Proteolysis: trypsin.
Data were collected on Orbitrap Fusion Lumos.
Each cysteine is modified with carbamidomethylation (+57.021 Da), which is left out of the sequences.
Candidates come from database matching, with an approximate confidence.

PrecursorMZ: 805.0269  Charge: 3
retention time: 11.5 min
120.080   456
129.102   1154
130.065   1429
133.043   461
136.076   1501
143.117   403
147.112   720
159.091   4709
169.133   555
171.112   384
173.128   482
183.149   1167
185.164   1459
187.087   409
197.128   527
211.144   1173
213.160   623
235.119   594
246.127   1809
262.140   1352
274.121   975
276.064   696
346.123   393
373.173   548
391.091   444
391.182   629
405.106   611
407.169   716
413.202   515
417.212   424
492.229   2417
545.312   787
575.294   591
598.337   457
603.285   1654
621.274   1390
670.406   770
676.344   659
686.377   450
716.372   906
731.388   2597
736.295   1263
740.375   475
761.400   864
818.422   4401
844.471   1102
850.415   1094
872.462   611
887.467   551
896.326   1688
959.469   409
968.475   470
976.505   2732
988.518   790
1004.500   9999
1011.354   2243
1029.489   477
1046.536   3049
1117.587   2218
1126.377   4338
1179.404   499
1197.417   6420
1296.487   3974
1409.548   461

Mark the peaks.
147.112 = y1 +K, 262.140 = y2 +D, 391.182 = y3 +E, 492.229 = y4 +T, 621.274 = y5 +E, 736.295 = y6 +D, 896.326 = y7 +C, 1011.354 = y8 +D, 1126.377 = y9 +D, 1197.417 = y10 +A, 1296.487 = y11 +V, 274.121 = b2 +CI, 598.337 = b5 +KPV, 761.400 = b6 +Y, 818.422 = b7 +G, 1004.500 = b8 +W, 1117.587 = b9 +I, 129.102 = y1-H2O, 373.173 = y3-H2O, 187.087 = y3-H2O++, 1179.404 = y10-H2O, 133.043 = a1, 246.127 = a2, 976.505 = a8, 143.117 = int VA-CO, 169.133 = int PV-CO, 171.112 = int VA, 185.164 = int IV-CO, 197.128 = int PV, 213.160 = int IV, 276.064 = int DC, 346.123 = int DET, 391.091 = int DDC, 405.106 = int CDE, 407.169 = int YGW, 417.212 = int PVYG, 716.372 = int PVYGWI, 136.076 = immonium Y, 159.091 = immonium W

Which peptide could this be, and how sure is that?
CIKPVYGWIVADDCDETEDK [99%]

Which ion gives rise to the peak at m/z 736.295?
m/z 736.295 is labelled y6, which refers to the last 6 residues (DETEDK), charge 1+.

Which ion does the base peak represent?
The peak at m/z 1004.500 comes from b8, that is, the first 8 residues (CIKPVYGW), charge 1+.

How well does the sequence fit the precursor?
The theoretical m/z is 805.0277, which gives an error of -1.0 ppm.

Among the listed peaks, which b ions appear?
b2, b5, b6, b7, b8 and b9.